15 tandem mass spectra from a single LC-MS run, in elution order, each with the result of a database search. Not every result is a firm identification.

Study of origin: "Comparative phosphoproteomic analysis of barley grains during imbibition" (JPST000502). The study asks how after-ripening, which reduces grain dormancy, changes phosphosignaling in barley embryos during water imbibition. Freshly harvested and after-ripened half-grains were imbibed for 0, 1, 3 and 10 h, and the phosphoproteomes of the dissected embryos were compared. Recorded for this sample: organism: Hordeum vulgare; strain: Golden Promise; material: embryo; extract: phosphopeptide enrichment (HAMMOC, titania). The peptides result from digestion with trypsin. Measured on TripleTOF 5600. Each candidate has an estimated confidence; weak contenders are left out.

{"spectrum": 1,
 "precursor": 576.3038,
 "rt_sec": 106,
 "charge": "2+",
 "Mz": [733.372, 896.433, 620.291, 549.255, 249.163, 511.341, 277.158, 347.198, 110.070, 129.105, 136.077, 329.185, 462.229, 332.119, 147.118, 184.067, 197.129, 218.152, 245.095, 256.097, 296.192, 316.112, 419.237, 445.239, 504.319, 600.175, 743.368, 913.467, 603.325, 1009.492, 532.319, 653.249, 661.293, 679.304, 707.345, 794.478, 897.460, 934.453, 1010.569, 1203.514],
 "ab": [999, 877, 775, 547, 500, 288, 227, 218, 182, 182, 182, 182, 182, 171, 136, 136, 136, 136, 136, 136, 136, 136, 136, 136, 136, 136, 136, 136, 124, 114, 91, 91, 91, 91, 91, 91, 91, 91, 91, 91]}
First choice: AALYLASDEAK
Estimated confidence: probable
Intensity explained: 64%
Bonds covered: 7 of 10
Measured neutral mass: 1150.593 Da
Marked peaks:
m/z 129.11: y1-H2O
m/z 136.08: Imm-Y
m/z 218.15: y2
m/z 249.16: int. LY-CO
m/z 277.16: int. LY
m/z 329.19: y3-H2O
m/z 347.20: y3
m/z 419.24: b4
m/z 462.23: y4
m/z 504.32: a5
m/z 532.32: b5
m/z 549.26: y5
m/z 620.29: y6
m/z 733.37: y7
m/z 896.43: y8
m/z 934.45: b9

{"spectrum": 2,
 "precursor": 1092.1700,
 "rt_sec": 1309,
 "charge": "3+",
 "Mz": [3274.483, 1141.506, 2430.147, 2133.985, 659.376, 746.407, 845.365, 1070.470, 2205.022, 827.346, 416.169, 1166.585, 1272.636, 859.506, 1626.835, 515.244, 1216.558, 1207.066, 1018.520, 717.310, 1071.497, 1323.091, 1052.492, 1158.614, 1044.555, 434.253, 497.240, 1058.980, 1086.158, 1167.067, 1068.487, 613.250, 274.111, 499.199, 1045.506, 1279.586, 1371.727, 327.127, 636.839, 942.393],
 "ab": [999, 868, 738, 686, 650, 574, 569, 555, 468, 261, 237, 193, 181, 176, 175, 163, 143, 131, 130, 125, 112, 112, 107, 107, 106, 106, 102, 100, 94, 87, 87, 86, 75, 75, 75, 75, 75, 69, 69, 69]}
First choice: SDAAAVDSQPGAAPNES(ph)PSAVNNGQLSPGASTVK
Estimated confidence: probable
Intensity explained: 86%
Bonds covered: 14 of 33
Measured neutral mass: 3273.488 Da
Marked peaks:
m/z 327.13: b4-H2O
m/z 434.25: y4
m/z 497.24: b6-H2O
m/z 515.24: b6
m/z 636.84: y13++
m/z 659.38: y7
m/z 717.31: b8
m/z 746.41: y8
m/z 827.35: b9-H2O
m/z 845.37: b9
m/z 1018.52: y21-H3PO4++
m/z 1044.56: y11
m/z 1058.98: y21-NH3++
m/z 1070.47: b12
m/z 1086.16: precursor-H2O+++
m/z 1141.51: b13
m/z 1158.61: y12
m/z 1166.59: y25-H3PO4++
m/z 1207.07: y25-NH3++
m/z 1272.64: y13
m/z 1279.59: y26++
m/z 1323.09: y27++
m/z 1371.73: y14
m/z 1626.84: y17
m/z 2133.99: y21
m/z 2205.02: y22
m/z 2430.15: y25
m/z 3274.48: precursor

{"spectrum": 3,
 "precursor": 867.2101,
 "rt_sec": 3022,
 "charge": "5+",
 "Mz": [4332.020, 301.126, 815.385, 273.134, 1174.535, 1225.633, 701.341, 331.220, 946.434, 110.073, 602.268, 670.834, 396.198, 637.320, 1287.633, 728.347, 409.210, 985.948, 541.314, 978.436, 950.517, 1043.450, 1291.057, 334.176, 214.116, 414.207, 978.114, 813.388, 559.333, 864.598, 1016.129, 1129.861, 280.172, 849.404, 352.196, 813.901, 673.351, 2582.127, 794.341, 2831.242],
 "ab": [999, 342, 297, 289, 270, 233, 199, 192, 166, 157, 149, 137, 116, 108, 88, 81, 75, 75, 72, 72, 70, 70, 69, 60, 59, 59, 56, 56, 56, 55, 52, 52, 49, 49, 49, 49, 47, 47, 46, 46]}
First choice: HYIGMVNMLDILTHIAETGHDDDDAVDDGGGSPPVDLDRR
Estimated confidence: probable
Intensity explained: 72%
Bonds covered: 21 of 39
Measured neutral mass: 4331.014 Da
Marked peaks:
m/z 110.07: Imm-H
m/z 273.13: a2
m/z 280.17: y4++
m/z 301.13: b2
m/z 331.22: y2
m/z 334.18: int. YIG
m/z 352.20: y9+++
m/z 396.20: b3-H2O
m/z 409.21: y12+++
m/z 414.21: b3
m/z 541.31: y4-H2O
m/z 559.33: y4
m/z 602.27: b5
m/z 637.32: int. PPVDLD
m/z 670.83: y13++
m/z 673.35: a6
m/z 701.34: b6
m/z 728.35: y14++
m/z 794.34: y23+++
m/z 813.39: y16++
m/z 815.39: b7
m/z 946.43: b8
m/z 950.52: y8-NH3
m/z 978.11: y28+++
m/z 985.95: y19++
m/z 1043.45: y20++
m/z 1174.54: b10
m/z 1225.63: y12
m/z 1287.63: b11
m/z 1291.06: y25++
m/z 2831.24: y27

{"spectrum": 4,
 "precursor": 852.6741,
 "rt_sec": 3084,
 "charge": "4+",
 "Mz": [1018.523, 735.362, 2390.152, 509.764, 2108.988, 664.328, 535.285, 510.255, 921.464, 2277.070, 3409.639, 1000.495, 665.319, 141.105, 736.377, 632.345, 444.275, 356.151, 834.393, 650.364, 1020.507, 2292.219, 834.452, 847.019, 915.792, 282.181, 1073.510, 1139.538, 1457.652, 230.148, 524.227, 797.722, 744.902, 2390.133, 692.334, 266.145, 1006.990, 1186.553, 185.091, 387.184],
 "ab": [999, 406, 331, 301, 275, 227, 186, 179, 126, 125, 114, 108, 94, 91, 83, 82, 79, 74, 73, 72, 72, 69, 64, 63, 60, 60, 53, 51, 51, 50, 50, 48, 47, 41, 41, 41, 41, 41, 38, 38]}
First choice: LTTKPSESLY(ph)EQKPEEPAPALPSVAESTTAR
Estimated confidence: possible
Next best: LTTKPSES(ph)LYEQKPEEPAPALPSVAESTTAR (unlikely); LTTKPS(ph)ESLYEQKPEEPAPALPSVAESTTAR (unlikely)
Positional isomers that this scan does not fully resolve.
Measured neutral mass: 3406.667 Da
Marked peaks for the first candidate:
m/z 185.09: int. PS
m/z 282.18: int. PAL
m/z 444.28: b4
m/z 509.76: y10++
m/z 535.29: y5
m/z 664.33: y6
m/z 735.36: y7
m/z 921.46: y9
m/z 1000.50: y10-H2O
m/z 1018.52: y10
m/z 1457.65: b12
m/z 2108.99: b18
m/z 2277.07: b20
m/z 2390.15: b21

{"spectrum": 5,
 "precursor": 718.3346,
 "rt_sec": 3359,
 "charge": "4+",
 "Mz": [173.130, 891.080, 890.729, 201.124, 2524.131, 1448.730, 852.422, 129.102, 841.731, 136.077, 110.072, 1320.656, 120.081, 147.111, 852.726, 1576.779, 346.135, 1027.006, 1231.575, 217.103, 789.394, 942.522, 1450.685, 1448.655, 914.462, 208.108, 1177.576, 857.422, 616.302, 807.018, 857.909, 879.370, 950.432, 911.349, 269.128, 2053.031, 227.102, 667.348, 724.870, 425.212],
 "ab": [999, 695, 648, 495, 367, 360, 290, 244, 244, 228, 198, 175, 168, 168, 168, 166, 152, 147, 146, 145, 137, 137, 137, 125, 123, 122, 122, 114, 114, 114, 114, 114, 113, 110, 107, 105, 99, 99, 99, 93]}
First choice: TVFSESS(ph)PELHGAPMYDSERIPAAAK
Estimated confidence: possible
Next best: TVFS(ph)ESSPELHGAPMYDSERIPAAAK (unlikely); TVFSES(ph)SPELHGAPMYDSERIPAAAK (unlikely)
Positional isomers that this scan does not fully resolve.
Measured neutral mass: 2869.309 Da
Marked peaks for the first candidate:
m/z 110.07: Imm-H
m/z 120.08: Imm-F
m/z 129.10: y1-H2O
m/z 136.08: Imm-Y
m/z 147.11: y1
m/z 173.13: a2
m/z 201.12: b2
m/z 227.10: int. PE
m/z 724.87: y13++
m/z 857.42: y16++
m/z 890.73: y24+++
m/z 942.52: y9
m/z 1027.01: y19++
m/z 1448.73: y13
m/z 1576.78: y15
m/z 2053.03: y19

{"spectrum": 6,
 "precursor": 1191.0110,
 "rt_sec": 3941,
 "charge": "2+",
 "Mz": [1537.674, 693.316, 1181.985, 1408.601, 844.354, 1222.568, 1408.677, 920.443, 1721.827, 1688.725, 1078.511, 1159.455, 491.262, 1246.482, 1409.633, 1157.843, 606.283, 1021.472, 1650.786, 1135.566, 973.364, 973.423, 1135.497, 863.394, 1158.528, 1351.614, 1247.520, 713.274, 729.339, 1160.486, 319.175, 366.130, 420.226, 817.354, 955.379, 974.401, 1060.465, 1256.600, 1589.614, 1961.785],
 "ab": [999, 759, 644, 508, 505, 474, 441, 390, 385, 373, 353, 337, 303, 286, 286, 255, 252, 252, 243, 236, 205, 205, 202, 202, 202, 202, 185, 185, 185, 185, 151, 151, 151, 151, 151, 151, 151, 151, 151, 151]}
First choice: DSYFM(ox)AIEGESGGTGAVSDATGSR
Estimated confidence: confident
Intensity explained: 68%
Bonds covered: 16 of 23
Measured neutral mass: 2380.007 Da
Marked peaks:
m/z 319.18: y3
m/z 366.13: b3
m/z 420.23: y4
m/z 491.26: y5
m/z 606.28: y6
m/z 693.32: y7
m/z 713.27: b6-H2O
m/z 817.35: y18-NH3++
m/z 844.35: b7
m/z 920.44: y10
m/z 955.38: b8-H2O
m/z 1021.47: y11
m/z 1078.51: y12
m/z 1159.46: b10
m/z 1181.99: precursor-H2O++
m/z 1222.57: y14
m/z 1246.48: b11
m/z 1351.61: y15
m/z 1537.67: y17
m/z 1589.61: b16
m/z 1650.79: y18
m/z 1688.73: b17
m/z 1721.83: y19
m/z 1961.79: b20

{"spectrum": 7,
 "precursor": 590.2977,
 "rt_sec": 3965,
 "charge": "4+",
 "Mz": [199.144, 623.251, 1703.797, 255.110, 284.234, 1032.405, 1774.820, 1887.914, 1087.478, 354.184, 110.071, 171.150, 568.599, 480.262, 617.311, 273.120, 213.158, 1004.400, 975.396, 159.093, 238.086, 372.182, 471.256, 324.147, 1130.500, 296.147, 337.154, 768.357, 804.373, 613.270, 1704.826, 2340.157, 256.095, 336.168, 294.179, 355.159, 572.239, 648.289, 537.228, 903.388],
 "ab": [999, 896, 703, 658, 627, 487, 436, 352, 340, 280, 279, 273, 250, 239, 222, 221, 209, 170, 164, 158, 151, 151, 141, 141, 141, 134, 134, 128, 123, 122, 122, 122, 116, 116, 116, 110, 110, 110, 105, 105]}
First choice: NGTVVLAPSNPRDEYQHWFK
Estimated confidence: probable
Intensity explained: 59%
Bonds covered: 8 of 19
Measured neutral mass: 2357.162 Da
Marked peaks:
m/z 110.07: Imm-H
m/z 159.09: Imm-W
m/z 171.15: int. VV-CO
m/z 199.14: int. VV
m/z 213.16: int. VL
m/z 255.11: b3-H2O
m/z 256.10: b3-NH3
m/z 273.12: b3
m/z 294.18: y2
m/z 296.15: int. HW-CO
m/z 324.15: int. HW
m/z 354.18: b4-H2O
m/z 355.16: b4-NH3
m/z 372.18: b4
m/z 471.26: b5
m/z 480.26: y3
m/z 568.60: y13+++
m/z 617.31: y4
m/z 1703.80: y13
m/z 1774.82: y14
m/z 1887.91: y15

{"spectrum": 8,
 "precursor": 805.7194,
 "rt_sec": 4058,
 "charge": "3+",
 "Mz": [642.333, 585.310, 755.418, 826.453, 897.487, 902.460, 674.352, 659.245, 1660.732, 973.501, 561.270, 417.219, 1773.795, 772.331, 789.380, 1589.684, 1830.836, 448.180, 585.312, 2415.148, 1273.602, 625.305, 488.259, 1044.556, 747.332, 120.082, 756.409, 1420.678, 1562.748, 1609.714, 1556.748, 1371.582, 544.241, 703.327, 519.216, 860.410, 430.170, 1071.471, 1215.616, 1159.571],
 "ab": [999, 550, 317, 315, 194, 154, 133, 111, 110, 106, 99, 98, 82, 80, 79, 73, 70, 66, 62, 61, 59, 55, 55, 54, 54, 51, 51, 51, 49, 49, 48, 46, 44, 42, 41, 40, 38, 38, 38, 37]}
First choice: S(ph)YTNLLDLAEGNFAALGPAGGGAR
Estimated confidence: likely
Next best: SYT(ph)NLLDLAEGNFAALGPAGGGAR (unlikely)
Positional isomers that this scan does not fully resolve.
Measured neutral mass: 2414.136 Da
Marked peaks for the first candidate:
m/z 120.08: Imm-F
m/z 417.22: y5
m/z 448.18: b4-H3PO4
m/z 488.26: y6
m/z 561.27: b5-H3PO4
m/z 585.31: y7
m/z 625.31: y8-NH3
m/z 642.33: y8
m/z 659.25: b5
m/z 674.35: b6-H3PO4
m/z 755.42: y9
m/z 772.33: b6
m/z 789.38: b7-H3PO4
m/z 826.45: y10
m/z 897.49: y11
m/z 902.46: b8-H3PO4
m/z 973.50: b9-H3PO4
m/z 1044.56: y12
m/z 1071.47: b9
m/z 1159.57: b11-H3PO4
m/z 1215.62: y14
m/z 1273.60: b12-H3PO4
m/z 1371.58: b12
m/z 1420.68: b13-H3PO4
m/z 1562.75: b15-H3PO4
m/z 1589.68: b14
m/z 1660.73: b15
m/z 1773.80: b16
m/z 1830.84: b17
m/z 2415.15: precursor

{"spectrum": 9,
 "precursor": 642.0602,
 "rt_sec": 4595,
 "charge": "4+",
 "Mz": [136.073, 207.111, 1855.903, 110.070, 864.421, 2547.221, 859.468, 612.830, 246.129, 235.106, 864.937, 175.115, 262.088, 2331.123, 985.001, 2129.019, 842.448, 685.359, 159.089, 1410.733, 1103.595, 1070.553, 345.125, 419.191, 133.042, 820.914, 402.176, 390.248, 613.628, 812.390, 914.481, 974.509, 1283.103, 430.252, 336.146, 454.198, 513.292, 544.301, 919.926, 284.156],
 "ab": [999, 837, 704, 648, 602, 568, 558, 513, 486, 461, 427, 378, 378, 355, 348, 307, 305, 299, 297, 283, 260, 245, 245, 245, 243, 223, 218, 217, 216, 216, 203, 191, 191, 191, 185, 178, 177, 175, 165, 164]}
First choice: AYTTC(cam)LQSTEWHIDSELAAGRR
Estimated confidence: confident
Intensity explained: 68%
Bonds covered: 11 of 21
Measured neutral mass: 2564.212 Da
Marked peaks:
m/z 110.07: Imm-H
m/z 133.04: Imm-C(cam)
m/z 136.07: Imm-Y
m/z 159.09: Imm-W
m/z 207.11: a2
m/z 235.11: b2
m/z 262.09: int. TC(cam)
m/z 419.19: b4-H2O
m/z 513.29: y5-NH3
m/z 544.30: y10++
m/z 612.83: y11++
m/z 812.39: y14-NH3++
m/z 820.91: y14++
m/z 842.45: y8-NH3
m/z 859.47: y8
m/z 864.42: y15++
m/z 919.93: y16-NH3++
m/z 974.51: y9
m/z 985.00: y17++
m/z 1070.55: y10-NH3
m/z 1410.73: y12
m/z 1855.90: y16
m/z 2129.02: y18
m/z 2331.12: y20

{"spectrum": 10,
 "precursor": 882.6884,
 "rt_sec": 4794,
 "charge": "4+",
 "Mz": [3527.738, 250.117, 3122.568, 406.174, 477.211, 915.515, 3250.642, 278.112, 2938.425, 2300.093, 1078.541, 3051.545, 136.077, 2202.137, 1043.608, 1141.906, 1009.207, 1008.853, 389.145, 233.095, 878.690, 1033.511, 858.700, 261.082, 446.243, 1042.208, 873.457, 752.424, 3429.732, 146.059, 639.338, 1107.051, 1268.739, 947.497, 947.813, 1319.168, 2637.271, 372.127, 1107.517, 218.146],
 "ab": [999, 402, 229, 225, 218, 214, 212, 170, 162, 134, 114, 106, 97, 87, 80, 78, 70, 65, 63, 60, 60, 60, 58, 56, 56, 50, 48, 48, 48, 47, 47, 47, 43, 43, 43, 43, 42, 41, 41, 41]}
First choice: NYQAISTISHISFAEDESVS(ph)PKKPTSIAEVAK
Estimated confidence: likely
Next best: NYQAISTISHISFAEDES(ph)VSPKKPTSIAEVAK (unlikely)
Positional isomers that this scan does not fully resolve.
Measured neutral mass: 3526.724 Da
Marked peaks for the first candidate:
m/z 136.08: Imm-Y
m/z 218.15: y2
m/z 250.12: a2
m/z 261.08: b2-NH3
m/z 278.11: b2
m/z 389.15: b3-NH3
m/z 406.17: b3
m/z 477.21: b4
m/z 873.46: b8-H2O
m/z 915.52: y9
m/z 1033.51: y19++
m/z 1043.61: y10
m/z 1107.05: y20++
m/z 1268.74: y12
m/z 1319.17: y24++
m/z 2202.14: y21-H3PO4
m/z 2300.09: y21
m/z 2637.27: y24
m/z 2938.43: y27
m/z 3051.55: y28
m/z 3122.57: y29
m/z 3250.64: y30
m/z 3527.74: precursor

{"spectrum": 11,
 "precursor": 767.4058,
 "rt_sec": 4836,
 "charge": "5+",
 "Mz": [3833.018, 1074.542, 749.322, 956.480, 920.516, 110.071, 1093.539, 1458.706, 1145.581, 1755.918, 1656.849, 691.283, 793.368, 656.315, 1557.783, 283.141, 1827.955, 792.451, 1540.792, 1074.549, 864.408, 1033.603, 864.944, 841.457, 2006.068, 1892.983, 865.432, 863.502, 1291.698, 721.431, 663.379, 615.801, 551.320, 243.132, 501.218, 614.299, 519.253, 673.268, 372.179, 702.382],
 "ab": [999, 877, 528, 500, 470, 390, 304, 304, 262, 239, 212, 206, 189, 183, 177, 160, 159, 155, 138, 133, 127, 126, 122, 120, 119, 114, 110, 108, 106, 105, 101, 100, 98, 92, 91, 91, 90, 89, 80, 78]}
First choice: RLIANASDDHHLDVVVHLVSTPANLAPLAHHQTDR
Estimated confidence: confident
Intensity explained: 72%
Bonds covered: 18 of 34
Measured neutral mass: 3831.993 Da
Marked peaks:
m/z 110.07: Imm-H
m/z 283.14: int. PAN
m/z 519.25: y4
m/z 551.32: b5-NH3
m/z 615.80: b11++
m/z 656.32: y5
m/z 702.38: b19+++
m/z 792.45: y22+++
m/z 793.37: y6
m/z 841.46: b8
m/z 864.41: y7
m/z 864.94: y16++
m/z 956.48: b9
m/z 1074.54: y9
m/z 1093.54: b10
m/z 1145.58: y10
m/z 1458.71: b13
m/z 1540.79: y14
m/z 1557.78: b14
m/z 1656.85: b15
m/z 1755.92: b16
m/z 1827.96: y17
m/z 1892.98: b17
m/z 2006.07: b18
m/z 3833.02: precursor
Looks chimeric with: IEEELGAAAVYAGLK (2+), giving b2 243.13, b3 372.18, b4 501.22, y7 721.43, y9 863.50, y10 920.52, y11 1033.60, y13 1291.70

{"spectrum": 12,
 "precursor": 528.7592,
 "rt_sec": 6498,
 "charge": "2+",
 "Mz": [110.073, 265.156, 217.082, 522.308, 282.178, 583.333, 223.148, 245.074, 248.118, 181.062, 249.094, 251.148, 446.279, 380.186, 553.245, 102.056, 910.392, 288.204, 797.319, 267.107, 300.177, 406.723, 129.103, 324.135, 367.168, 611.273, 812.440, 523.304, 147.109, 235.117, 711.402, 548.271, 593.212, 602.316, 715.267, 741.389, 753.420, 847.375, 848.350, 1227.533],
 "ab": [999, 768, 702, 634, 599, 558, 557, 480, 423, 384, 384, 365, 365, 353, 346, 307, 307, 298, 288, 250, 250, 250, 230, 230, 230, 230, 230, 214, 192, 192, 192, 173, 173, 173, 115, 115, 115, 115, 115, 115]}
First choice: DETQHWLK
Estimated confidence: confident
Intensity explained: 38%
Bonds covered: 6 of 7
Measured neutral mass: 1055.504 Da
Marked peaks:
m/z 102.06: Imm-E
m/z 110.07: Imm-H
m/z 129.10: y1-H2O
m/z 217.08: a2
m/z 245.07: b2
m/z 406.72: y6++
m/z 446.28: y3
m/z 583.33: y4
m/z 711.40: y5
m/z 797.32: b6
m/z 812.44: y6
m/z 910.39: b7

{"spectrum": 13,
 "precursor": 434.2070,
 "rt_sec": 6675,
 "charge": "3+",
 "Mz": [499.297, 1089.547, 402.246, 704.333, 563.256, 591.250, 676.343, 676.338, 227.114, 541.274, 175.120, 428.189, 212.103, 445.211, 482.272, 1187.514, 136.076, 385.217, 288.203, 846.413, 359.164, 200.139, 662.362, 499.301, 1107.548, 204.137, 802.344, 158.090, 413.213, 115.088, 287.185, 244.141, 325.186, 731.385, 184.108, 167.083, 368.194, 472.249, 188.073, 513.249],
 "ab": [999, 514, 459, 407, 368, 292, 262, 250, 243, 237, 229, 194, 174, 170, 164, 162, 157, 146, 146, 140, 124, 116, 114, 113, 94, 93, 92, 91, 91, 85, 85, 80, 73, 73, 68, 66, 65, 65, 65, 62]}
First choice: ISRDS(ph)YPNLR
Estimated confidence: confident
Intensity explained: 62%
Bonds covered: 7 of 9
Measured neutral mass: 1299.599 Da
Marked peaks:
m/z 136.08: Imm-Y
m/z 158.09: y1-NH3
m/z 175.12: y1
m/z 184.11: int. PN-CO
m/z 212.10: int. PN
m/z 244.14: int. SR
m/z 288.20: y2
m/z 325.19: int. PNL
m/z 359.16: int. SRD
m/z 385.22: y3-NH3
m/z 402.25: y3
m/z 472.25: b4
m/z 482.27: y4-NH3
m/z 499.30: y4
m/z 541.27: b5-H3PO4
m/z 662.36: y5
m/z 704.33: b6-H3PO4
m/z 731.39: y6-H3PO4
m/z 846.41: y7-H3PO4
m/z 1089.55: y9-H3PO4
m/z 1187.51: y9

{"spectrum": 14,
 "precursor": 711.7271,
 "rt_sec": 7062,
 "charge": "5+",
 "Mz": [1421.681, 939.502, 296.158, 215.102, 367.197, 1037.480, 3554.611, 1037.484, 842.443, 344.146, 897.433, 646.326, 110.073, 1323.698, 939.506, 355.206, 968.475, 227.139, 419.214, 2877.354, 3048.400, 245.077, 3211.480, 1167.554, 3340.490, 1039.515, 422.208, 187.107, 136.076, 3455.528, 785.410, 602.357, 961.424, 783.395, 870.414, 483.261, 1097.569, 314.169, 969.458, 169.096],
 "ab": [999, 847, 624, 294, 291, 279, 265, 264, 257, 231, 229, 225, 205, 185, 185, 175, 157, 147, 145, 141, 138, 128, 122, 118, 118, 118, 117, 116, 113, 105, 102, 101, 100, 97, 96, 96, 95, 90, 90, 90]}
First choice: VDEYGNPVAGHGVGTGM(ox)GTHGGVGTGAAAGGHYQPM(ox)R
Estimated confidence: possible
Measured neutral mass: 3553.599 Da
Marked peaks:
m/z 110.07: Imm-H
m/z 136.08: Imm-Y
m/z 187.11: a2
m/z 215.10: b2
m/z 344.15: b3
m/z 419.21: y3
m/z 783.40: y6-CH4SO
m/z 870.41: y18++
m/z 897.43: y8-CH4SO
m/z 961.42: y8
m/z 968.48: y9-CH4SO
m/z 1039.52: y10-CH4SO
m/z 2877.35: y31
m/z 3048.40: y33
m/z 3211.48: y34
m/z 3340.49: y35
m/z 3455.53: y36
m/z 3554.61: precursor

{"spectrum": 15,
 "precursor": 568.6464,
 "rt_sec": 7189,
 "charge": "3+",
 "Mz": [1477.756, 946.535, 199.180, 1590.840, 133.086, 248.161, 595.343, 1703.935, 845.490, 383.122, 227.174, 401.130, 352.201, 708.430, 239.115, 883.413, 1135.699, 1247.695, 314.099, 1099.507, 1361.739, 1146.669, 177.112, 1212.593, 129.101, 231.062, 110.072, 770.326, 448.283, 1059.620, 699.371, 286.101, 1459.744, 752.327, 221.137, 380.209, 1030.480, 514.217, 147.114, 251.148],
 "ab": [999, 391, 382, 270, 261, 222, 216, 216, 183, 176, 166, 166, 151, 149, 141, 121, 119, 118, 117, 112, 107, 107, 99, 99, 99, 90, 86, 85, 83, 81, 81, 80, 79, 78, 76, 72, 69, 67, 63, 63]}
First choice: LLDDTSITHLFSITK
Estimated confidence: confident
Intensity explained: 65%
Bonds covered: 12 of 14
Measured neutral mass: 1702.917 Da
Marked peaks:
m/z 110.07: Imm-H
m/z 129.10: y1-H2O
m/z 147.11: y1
m/z 199.18: a2
m/z 227.17: b2
m/z 231.06: int. DD
m/z 239.12: int. TH
m/z 248.16: y2
m/z 251.15: int. HL
m/z 352.20: int. ITH
m/z 448.28: y4
m/z 595.34: y5
m/z 708.43: y6
m/z 845.49: y7
m/z 946.54: y8
m/z 1059.62: y9
m/z 1146.67: y10
m/z 1247.70: y11
m/z 1459.74: y13-H2O
m/z 1477.76: y13
m/z 1590.84: y14